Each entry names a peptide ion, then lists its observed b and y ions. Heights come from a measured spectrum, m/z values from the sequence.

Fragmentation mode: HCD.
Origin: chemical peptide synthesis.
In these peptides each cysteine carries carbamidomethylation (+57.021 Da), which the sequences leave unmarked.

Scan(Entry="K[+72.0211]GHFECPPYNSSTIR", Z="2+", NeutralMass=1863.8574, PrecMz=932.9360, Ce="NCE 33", mz_values=np.array([175.119,395.204,542.272,671.315,832.878,937.474,1034.526]), intensity_values=np.array([88,64,24,17,39,23,100]), annotation=["y1","b3","b4","b5","y14^2+","y8","y9"])

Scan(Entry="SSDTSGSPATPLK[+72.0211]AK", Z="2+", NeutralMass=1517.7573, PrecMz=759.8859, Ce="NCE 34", mz_values=np.array([147.113,175.071,218.150,290.098,391.146,418.266,449.274,478.178,535.199,622.231,628.403,729.451,800.488,897.540,984.572,1041.594,1128.626,1229.674]), intensity_values=np.array([12,9,12,13,11,21,4,3,2,5,66,19,6,100,16,25,19,3]), annotation=["y1","b2","y2","b3","b4","y3","y8^2+","b5","b6","b7","y5","y6","y7","y8","y9","y10","y11","y12"])

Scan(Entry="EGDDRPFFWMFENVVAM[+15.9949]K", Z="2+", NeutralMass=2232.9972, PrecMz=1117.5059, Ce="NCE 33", mz_values=np.array([147.113,187.071,365.185,677.365,806.408]), intensity_values=np.array([82,61,100,53,77]), annotation=["y1","b2","y3","y6","y7"])

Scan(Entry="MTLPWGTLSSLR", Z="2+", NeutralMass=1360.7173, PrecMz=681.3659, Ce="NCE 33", mz_values=np.array([175.119,233.095,288.203,346.180,375.235,443.232,460.253,462.267,508.780,565.322,575.351,676.399,733.420,919.500,1016.552,1129.636,1230.684]), intensity_values=np.array([6,14,1,3,2,1,1,7,34,4,7,9,58,39,100,8,3]), annotation=["y1","b2","y2","b3","y3","b4","y8^2+","y4","y9^2+","y10^2+","y5","y6","y7","y8","y9","y10","y11"])

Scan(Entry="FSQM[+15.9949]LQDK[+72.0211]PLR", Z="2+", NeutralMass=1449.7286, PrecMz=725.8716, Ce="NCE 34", mz_values=np.array([175.119,235.108,288.203,363.166,385.256,510.202,585.372,623.286,700.399,828.457,941.541,1066.487,1088.577]), intensity_values=np.array([100,13,8,12,96,16,94,8,79,91,78,9,35]), annotation=["y1","b2","y2","b3","y3","b4","y4","b5","y5","y6","y7","b8","y8"])

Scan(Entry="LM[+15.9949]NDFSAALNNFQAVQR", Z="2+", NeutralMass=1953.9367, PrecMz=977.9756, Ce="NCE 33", mz_values=np.array([175.119,261.127,303.178,402.246,473.283,490.197,601.342,748.410,795.334,862.453,976.496,1089.580,1160.617,1231.654,1318.686,1465.755,1580.782,1694.824]), intensity_values=np.array([31,27,24,18,20,23,15,22,4,32,73,76,88,54,100,38,13,30]), annotation=["y1","b2","y2","y3","y4","b4","y5","y6","b7","y7","y8","y9","y10","y11","y12","y13","y14","y15"])

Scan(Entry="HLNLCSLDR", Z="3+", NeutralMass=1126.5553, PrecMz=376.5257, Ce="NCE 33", mz_values=np.array([175.119,251.150,290.146,365.193,403.230,490.262]), intensity_values=np.array([100,8,35,2,46,48]), annotation=["y1","b2","y2","b3","y3","y4"])

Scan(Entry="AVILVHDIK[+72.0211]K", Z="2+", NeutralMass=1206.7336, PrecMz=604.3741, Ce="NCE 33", mz_values=np.array([147.113,171.113,284.197,347.229,356.703,397.281,406.237,460.313,462.779,496.349,519.321,568.856,575.340,633.408,712.399,748.435,811.467,861.519,924.551,1037.635,1061.635]), intensity_values=np.array([27,61,88,32,29,29,27,24,27,5,58,11,42,4,100,13,81,10,77,53,7]), annotation=["y1","b2","b3","y2","y5^2+","b4","y6^2+","y3","y7^2+","b5","y8^2+","y9^2+","y4","b6","y5","b7","y6","b8","y7","y8","b9"])

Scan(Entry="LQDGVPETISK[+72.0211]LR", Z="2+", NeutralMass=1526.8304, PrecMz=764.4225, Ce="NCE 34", mz_values=np.array([175.119,242.150,288.203,488.319,688.435,707.880,789.483,918.525]), intensity_values=np.array([100,46,33,20,21,12,83,85]), annotation=["y1","b2","y2","y3","y5","y12^2+","y6","y7"])

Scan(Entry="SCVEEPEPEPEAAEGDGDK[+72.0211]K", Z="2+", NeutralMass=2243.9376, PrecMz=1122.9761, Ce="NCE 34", mz_values=np.array([347.229,519.277,891.405,1188.538,1640.729]), intensity_values=np.array([89,41,62,100,55]), annotation=["y2","y4","y8","y11","y15"])

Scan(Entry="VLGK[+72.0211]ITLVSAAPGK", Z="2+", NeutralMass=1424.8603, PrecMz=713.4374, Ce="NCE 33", mz_values=np.array([147.113,204.134,213.160,270.181,301.187,372.224,443.261,470.297,530.293,629.362,684.429,742.446,843.493,956.578,1213.715]), intensity_values=np.array([24,16,28,5,100,30,10,25,29,25,7,15,59,54,32]), annotation=["y1","y2","b2","b3","y3","y4","y5","b4","y6","y7","b6","y8","y9","y10","y12"])